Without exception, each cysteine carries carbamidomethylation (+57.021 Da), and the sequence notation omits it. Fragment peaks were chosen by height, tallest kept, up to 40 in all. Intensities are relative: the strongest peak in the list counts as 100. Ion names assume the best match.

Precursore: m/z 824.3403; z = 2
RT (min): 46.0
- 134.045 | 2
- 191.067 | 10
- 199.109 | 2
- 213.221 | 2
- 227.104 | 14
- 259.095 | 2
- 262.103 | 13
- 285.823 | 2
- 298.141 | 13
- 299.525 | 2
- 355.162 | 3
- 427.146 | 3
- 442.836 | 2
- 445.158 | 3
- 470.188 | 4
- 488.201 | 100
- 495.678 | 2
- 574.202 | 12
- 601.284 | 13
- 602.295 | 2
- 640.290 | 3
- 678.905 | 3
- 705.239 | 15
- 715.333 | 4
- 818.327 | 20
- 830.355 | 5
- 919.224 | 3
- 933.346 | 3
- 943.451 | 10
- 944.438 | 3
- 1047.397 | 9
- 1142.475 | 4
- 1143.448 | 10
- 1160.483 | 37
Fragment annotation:
m/z 134.05: y1 +D
m/z 191.07: y2 +G
m/z 262.10: y3 +A
m/z 488.20: y5 +PE
m/z 601.28: y6 +L
m/z 715.33: y7 +N
m/z 830.36: y8 +D
m/z 445.16: b4
m/z 574.20: b5 +E
m/z 705.24: b6 +M
m/z 818.33: b7 +L
m/z 933.35: b8 +D
m/z 1047.40: b9 +N
m/z 1160.48: b10 +L
m/z 470.19: y5-H2O
m/z 427.15: b4-H2O
m/z 1142.48: b10-H2O
m/z 1143.45: b10-NH3
m/z 199.11: internal-PE-CO
m/z 227.10: internal-PE
m/z 259.10: internal-EE
m/z 298.14: internal-PEA
m/z 355.16: internal-PEAG
Leading candidate: ADEEEMLDNLPEAGD, probability 99%
Modified residues: none; Theoretical neutral mass: 1646.6618 Da; Share of listed intensity explained: 89%; Cleavages seen: 10 of 14; Protein: Ubiquitin-conjugating enzyme E2 T (UBE2T, Q9NPD8); Protein positions: 157-171; Observed mass: 1646.666 Da; Stretches of unproven order: A1-E4, P11-E12

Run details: Source species: Homo sapiens. Fragmentation type: HCD.